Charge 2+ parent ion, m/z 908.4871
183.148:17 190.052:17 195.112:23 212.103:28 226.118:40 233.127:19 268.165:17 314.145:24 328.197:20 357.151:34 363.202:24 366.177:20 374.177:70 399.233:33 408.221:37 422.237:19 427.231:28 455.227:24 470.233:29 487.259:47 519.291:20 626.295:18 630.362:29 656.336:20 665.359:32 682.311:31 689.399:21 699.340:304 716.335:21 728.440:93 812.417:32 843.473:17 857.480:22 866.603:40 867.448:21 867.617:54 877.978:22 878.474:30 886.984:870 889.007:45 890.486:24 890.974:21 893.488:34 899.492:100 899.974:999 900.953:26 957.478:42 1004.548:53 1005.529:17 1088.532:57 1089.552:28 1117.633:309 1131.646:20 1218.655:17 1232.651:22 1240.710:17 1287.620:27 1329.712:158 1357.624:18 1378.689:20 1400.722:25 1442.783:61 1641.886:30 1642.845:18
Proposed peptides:
- [Carbamyl]-SSRLPDIFEAQIAGLR | 0.99
Molecular formula: C79H130N24O25
Calculated monoisotopic mass: 1814.9639 Da
Precursor mass error: -2.3 ppm
Cleavages seen: 10 of 15
Protein: Keratin, type II cytoskeletal 7 (KRT7, P08729)
Protein positions: 134-149
Precursor neutral mass: 1814.960 Da
Residues the ladder does not order: S2-R3, A10-Q11, A13-R16
Fragment annotation:
183.148 17 unassigned
190.052 17 unassigned
195.112 23 unassigned
212.103 28 unassigned
226.118 40 unassigned
233.127 19 unassigned
268.165 17 unassigned
314.145 24 unassigned
328.197 20 y3-NH3
357.151 34 b3-NH3
363.202 24 unassigned
366.177 20 unassigned
374.177 70 b3
399.233 33 y4-NH3
408.221 37 unassigned
422.237 19 unassigned
427.231 28 unassigned
455.227 24 unassigned
470.233 29 b4-NH3
487.259 47 b4
519.291 20 unassigned
626.295 18 unassigned
630.362 29 unassigned
656.336 20 unassigned
665.359 32 y12²⁺
682.311 31 b6-NH3
689.399 21 unassigned
699.340 304 b6
716.335 21 unassigned
728.440 93 y7
812.417 32 b7
843.473 17 y15²⁺
857.480 22 y8
866.603 40 unassigned
867.448 21 unassigned
867.617 54 unassigned
877.978 22 unassigned
878.474 30 unassigned
886.984 870 unassigned
889.007 45 unassigned
890.486 24 unassigned
890.974 21 unassigned
893.488 34 unassigned
899.492 100 parent-H2O²⁺
899.974 999 parent-NH3²⁺
900.953 26 unassigned
957.478 42 unassigned
1004.548 53 y9
1005.529 17 unassigned
1088.532 57 b9
1089.552 28 unassigned
1117.633 309 y10
1131.646 20 unassigned
1218.655 17 unassigned
1232.651 22 y11
1240.710 17 unassigned
1287.620 27 b11
1329.712 158 y12
1357.624 18 unassigned
1378.689 20 unassigned
1400.722 25 b12
1442.783 61 y13
1641.886 30 unassigned
1642.845 18 unassigned

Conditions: Source organism: Homo sapiens. The sample: strain: BT-474; material: cultured breast cancer cells; extract: full proteome, hydrophilic strong anion exchange fractionation; fraction: 5. Proteins were proteolysed with trypsin. Ion dissociation was performed by HCD.